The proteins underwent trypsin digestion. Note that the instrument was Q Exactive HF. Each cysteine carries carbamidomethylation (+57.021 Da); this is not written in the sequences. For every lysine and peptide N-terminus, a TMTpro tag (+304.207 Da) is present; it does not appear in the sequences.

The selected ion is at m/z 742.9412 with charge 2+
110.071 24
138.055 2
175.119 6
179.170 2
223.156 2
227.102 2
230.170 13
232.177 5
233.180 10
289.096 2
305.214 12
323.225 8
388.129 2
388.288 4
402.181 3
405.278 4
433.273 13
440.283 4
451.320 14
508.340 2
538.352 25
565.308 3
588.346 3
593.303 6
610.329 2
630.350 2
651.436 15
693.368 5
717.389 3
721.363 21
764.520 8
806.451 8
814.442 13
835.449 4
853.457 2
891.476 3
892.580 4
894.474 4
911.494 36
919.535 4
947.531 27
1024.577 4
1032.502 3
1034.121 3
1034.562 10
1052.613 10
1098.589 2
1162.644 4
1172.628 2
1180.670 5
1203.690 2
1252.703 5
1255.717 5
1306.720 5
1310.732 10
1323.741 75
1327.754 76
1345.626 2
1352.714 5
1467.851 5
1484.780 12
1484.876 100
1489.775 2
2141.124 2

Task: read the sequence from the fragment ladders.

For precursor m/z 742.9412 and charge 2+: neutral mass 1483.868 Da.

Take water plus a proton (19.018) as the start and read the y series from the C-terminus:
y1 451.320: +432.302 = K(+304.21)
y2 538.352: +87.032 = S
y3 651.436: +113.084 = L/I
y4 764.520: +113.084 = L/I
y5 892.580: +128.060 = Q
y6 1052.613: +160.033 = C(+57.02)
MH+ - last y ion: 432.26 = Q with the terminal +304.21

The b ions, taken from the N-terminus, build up from a proton (1.007):
b1 433.273: +432.266 = Q with the terminal +304.21
b2 593.303: +160.030 = C(+57.02)
b3 721.363: +128.060 = Q
b5 947.531: +226.168 = perhaps L/I + L/I
b6 1034.562: +87.031 = S
Final b -> MH+ less water: 432.30 = K(+304.21)

The peptide assignment is QCQLISK, for which the calculated mass is 1483.868 Da. Caveat: nothing in these steps tells L from I.

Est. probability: 99%
Annotated peaks:
m/z 1484.876: p
m/z 947.531: b5
m/z 538.352: y2
m/z 721.363: b3
m/z 651.436: y3
m/z 451.320: y1
m/z 433.273: b1
m/z 305.214: intact tag
m/z 1052.613: y6
m/z 1034.562: b6
m/z 764.520: y4
m/z 593.303: b2
m/z 693.368: a3
m/z 919.535: a5
m/z 405.278: a1
m/z 892.580: y5
m/z 565.308: a2
m/z 402.181: internal CQL